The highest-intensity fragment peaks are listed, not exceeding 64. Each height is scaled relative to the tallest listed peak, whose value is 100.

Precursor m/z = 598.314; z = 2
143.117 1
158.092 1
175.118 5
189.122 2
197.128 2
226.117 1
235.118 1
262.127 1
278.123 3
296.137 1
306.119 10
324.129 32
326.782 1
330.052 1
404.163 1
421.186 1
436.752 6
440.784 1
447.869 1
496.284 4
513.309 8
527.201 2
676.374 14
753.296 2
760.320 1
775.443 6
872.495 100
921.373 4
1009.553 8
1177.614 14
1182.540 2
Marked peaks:
- 175.118: y1 +R
- 513.309: y4 +PQL
- 676.374: y5 +Y
- 775.443: y6 +V
- 872.495: y7 +P
- 436.752: y7 2+
- 1009.553: y8 +H
- 324.129: b3 +EGH
- 421.186: b4 +P
- 158.092: y1-NH3
- 496.284: y4-NH3
- 306.119: b3-H2O
- 296.137: a3
- 197.128: PV internal
- 226.117: PQ internal
- 235.118: HP internal
Proposed peptide: EGHPVYPQLR
Conf.: 99%
Close rivals: none
Modifications: none | Calculated monoisotopic mass: 1194.6146 Da | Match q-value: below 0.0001 | Protein's organism: Homo sapiens | Neutral mass: 1194.613 Da | Order not shown by the fragments: E1-G2, P7-L9

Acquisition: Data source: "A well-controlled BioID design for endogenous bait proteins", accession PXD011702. Organism of origin: Homo sapiens. Conditions of this sample: strain: HCT116; material: cells; treatment: doxorubicin and biotin; dose: doxorubicin 1 µM; biotin 50 µM; time: 24 h; medium: McCoy's 5A with dialyzed FBS; extract: streptavidin enrichment of biotinylated proteins. The digesting enzyme was trypsin. Spectra were acquired on Q Exactive. Fragment m/z values are singly charged equivalents where a charge could be assigned, and as recorded otherwise.